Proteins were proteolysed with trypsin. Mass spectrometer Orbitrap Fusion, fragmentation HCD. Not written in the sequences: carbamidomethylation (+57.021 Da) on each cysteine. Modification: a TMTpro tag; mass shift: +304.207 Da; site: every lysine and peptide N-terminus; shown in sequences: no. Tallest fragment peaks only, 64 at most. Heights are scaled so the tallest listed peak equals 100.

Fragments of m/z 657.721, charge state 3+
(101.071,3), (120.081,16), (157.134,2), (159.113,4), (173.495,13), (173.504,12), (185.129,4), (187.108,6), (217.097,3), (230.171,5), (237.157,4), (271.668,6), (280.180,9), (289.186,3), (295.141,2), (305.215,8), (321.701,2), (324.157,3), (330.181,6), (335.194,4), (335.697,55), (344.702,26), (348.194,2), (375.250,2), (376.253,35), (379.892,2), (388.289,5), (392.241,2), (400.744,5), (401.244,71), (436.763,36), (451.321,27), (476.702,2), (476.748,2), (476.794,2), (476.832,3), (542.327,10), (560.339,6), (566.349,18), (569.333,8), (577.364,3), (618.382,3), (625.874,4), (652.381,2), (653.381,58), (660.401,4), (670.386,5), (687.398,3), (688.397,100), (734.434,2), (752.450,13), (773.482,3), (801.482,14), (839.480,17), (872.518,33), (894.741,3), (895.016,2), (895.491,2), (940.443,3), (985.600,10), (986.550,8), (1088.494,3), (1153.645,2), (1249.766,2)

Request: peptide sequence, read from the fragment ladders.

The precursor m/z of 657.721 at charge 3+ translates to a neutral mass of 1970.141 Da.

y fragments, read from the C-terminus, starting with one water and one proton (19.018):
y1 451.321: +432.303 = K(+304.21)
y2 566.349: +115.028 = D
y3 653.381: +87.032 = S
y4 752.450: +99.069 = V
y5 839.480: +87.030 = S
y6 986.550: +147.070 = F
What remains between the final y ion and the whole peptide (MH+)? 984.60 = residues left unassigned

b ladder, read from the N-terminal end, beginning with a proton (1.007):
b1 376.253: +375.246 = A with the terminal +304.21
b3 560.339: +184.086 = a mass that would fit P + S
b4 688.397: +128.058 = Q
b5 801.482: +113.085 = L/I
b6 872.518: +71.036 = A
b7 985.600: +113.082 = L/I

What the steps support is A(184.086 Da)QLALFSVSDK; they leave the rest open. Each L may be isoleucine.

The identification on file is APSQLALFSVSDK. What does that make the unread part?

Gap 184.086 -> PS (184.085)
Whole peptide: calculated 1970.133 Da, measured 1970.141.

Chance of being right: 99%
Peak labels: b4 688.397, y3 653.381, b1 376.253, b6 872.518, y1 451.321, y2 566.349, y5 839.480, imm. F 120.081, b5 801.482, y4 752.450, b7 985.600, b3-H2O 542.327, whole tag 305.215, y6 986.550, b3 560.339, int SV 187.108, int LFS-H2O 330.181, b4-H2O 670.386, a4 660.401, int LA 185.129, int SV-CO 159.113, imm. Q 101.071, a5 773.482, int LFS 348.194, y4-H2O 734.434, int LA-CO 157.134, y8-NH3 1153.645